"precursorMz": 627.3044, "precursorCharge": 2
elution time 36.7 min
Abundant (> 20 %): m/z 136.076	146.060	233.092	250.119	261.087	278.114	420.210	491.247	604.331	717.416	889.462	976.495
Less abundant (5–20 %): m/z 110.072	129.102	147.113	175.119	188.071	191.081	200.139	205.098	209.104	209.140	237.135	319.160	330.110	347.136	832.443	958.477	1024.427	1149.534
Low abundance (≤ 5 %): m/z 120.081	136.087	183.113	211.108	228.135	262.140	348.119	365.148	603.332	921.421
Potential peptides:
1. NYSGDLLATGDK, confident
PTMs: none
Elemental formula: C53H84N14O21
Mass error: +0.6 ppm
Source protein: Serine/threonine-protein phosphatase 2A 55 kDa regulatory subunit B delta isoform (PPP2R2D, Q66LE6)
Location: 43-54
Species: Homo sapiens
Precursor neutral mass: 1252.594 Da
Order taken from the database: N1-Y2
Ion assignments:
- y1, 147.113
- y2, 262.140
- y3, 319.160
- y4, 420.210
- y5, 491.247
- y6, 604.331
- y7, 717.416
- y8, 832.443
- y9, 889.462
- y10, 976.495
- b2, 278.114
- b3, 365.148
- y1-H2O, 129.102
- y10-H2O, 958.477
- b2-NH3, 261.087
- b3-H2O, 347.136
- b3-NH3, 348.119
- a2, 250.119
- imm(Y), 136.076

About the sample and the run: The sample derives from Homo sapiens. The method of fragmentation was HCD.